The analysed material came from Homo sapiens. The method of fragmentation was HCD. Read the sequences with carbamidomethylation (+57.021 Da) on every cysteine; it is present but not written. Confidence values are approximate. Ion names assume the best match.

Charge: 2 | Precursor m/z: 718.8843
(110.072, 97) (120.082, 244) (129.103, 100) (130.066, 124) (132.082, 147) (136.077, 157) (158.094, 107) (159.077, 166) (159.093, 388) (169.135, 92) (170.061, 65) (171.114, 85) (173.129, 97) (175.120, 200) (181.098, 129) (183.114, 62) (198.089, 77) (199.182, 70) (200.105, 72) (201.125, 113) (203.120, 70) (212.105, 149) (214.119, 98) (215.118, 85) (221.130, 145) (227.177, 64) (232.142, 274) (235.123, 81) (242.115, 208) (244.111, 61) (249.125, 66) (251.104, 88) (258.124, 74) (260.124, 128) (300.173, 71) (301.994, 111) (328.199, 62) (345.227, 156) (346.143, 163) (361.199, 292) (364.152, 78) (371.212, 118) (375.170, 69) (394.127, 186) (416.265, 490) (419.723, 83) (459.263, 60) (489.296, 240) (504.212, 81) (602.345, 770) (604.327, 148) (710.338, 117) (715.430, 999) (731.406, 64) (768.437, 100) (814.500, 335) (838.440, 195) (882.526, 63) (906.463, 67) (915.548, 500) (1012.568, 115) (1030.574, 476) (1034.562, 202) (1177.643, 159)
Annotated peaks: y1 +R at 175.120 | y2 +G at 232.142 | y3 +I at 345.227 | y4 +A at 416.265 | y5 +W at 602.345 | y6 +L at 715.430 | y7 +V at 814.500 | y8 +T at 915.548 | y9 +D at 1030.574 | y10 +F at 1177.643 | b2 +TG at 159.077 | b3 +T at 260.124 | y1-NH3 at 158.094 | y2-NH3 at 215.118 | y3-NH3 at 328.199 | y9-H2O at 1012.568 | b3-H2O at 242.115 | b5-H2O at 504.212 | IG internal at 171.114 | TV-CO internal at 173.129 | TV-H2O internal at 183.114 | TV internal at 201.125 | TF-CO internal at 221.130 | TF internal at 249.125 | WA internal at 258.124 | LW internal at 300.173 | TFD-H2O internal at 346.143 | TFD internal at 364.152 | LWA internal at 371.212 | imm F at 120.082 | imm W at 159.093
Assignment: TGTFDTVLWAIGR
Confidence in the match: near certain, 99%
Elemental formula: C66H101N17O19; Source protein: Thioredoxin reductase 2, mitochondrial (TXNRD2, Q9NNW7); Residues: 306-318; Organism: Homo sapiens